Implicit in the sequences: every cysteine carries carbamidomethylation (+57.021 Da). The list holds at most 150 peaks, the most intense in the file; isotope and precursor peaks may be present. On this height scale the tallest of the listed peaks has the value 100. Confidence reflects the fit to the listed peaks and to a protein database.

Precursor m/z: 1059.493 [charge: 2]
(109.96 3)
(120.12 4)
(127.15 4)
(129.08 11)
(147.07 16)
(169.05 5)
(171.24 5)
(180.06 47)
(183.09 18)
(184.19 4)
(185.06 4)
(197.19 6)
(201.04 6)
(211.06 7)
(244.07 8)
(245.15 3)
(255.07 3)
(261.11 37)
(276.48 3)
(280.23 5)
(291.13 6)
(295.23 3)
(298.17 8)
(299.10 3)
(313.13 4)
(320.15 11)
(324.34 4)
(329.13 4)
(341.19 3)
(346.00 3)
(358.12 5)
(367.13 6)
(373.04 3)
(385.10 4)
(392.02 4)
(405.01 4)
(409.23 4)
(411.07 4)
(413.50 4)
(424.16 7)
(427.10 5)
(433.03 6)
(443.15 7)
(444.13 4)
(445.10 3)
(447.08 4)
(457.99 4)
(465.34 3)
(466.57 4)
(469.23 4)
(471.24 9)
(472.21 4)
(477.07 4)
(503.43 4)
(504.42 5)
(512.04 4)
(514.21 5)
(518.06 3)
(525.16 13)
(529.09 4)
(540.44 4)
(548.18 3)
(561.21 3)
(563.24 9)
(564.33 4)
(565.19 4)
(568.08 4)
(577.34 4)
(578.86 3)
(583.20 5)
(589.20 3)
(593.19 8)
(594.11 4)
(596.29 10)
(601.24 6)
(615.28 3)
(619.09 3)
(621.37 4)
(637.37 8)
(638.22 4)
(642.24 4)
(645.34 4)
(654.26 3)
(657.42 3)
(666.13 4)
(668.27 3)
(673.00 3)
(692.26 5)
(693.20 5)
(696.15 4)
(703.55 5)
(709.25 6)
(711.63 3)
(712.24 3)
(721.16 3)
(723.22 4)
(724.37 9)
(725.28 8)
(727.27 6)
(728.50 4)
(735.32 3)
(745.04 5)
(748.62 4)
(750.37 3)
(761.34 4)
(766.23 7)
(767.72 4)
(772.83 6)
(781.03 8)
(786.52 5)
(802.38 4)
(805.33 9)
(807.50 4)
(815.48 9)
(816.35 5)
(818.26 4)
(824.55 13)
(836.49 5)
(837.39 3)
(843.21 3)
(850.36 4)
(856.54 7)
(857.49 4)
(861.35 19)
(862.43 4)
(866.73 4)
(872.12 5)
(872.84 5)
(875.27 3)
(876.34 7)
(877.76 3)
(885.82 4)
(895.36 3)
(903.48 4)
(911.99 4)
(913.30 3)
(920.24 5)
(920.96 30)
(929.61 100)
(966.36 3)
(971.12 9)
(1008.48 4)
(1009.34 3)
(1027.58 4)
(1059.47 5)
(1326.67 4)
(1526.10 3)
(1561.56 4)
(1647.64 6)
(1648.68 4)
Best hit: LM(+15.99)PLSSFCSAFHQATYNK (0.99)
Modified residues: oxidation on M2
Formula: C94H140N24O28S2
Calculated monoisotopic mass: 2116.9710 Da
Explained intensity: 30%
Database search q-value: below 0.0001
Protein: DNA (cytosine-5)-methyltransferase 3A (Dnmt3a, O88508)
Identified fragments:
ion	m/z
immonium H	109.96
immonium F	120.12
y1-H2O	129.08
y1	147.07
y2 or b2	261.11
b3	358.12
y3	424.16
b4	471.24
y4	525.16
y5	596.29
b6	645.34
y6	724.37
y14-H2O 2+	815.48
y14 2+	824.55
y7	861.35
y7 iso1	862.43
y16 2+ or b16 2+	929.61
y8	1008.48
y8 iso1	1009.34
y14	1647.64
y14 iso1	1648.68

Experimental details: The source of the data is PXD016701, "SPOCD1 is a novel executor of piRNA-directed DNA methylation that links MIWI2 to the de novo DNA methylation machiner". The sample derives from Mus musculus. The digesting enzyme was trypsin. Spectra were acquired by HCD fragmentation; the instrument was Orbitrap Fusion Lumos. Fragment masses are of low resolution, good to about 0.5 m/z.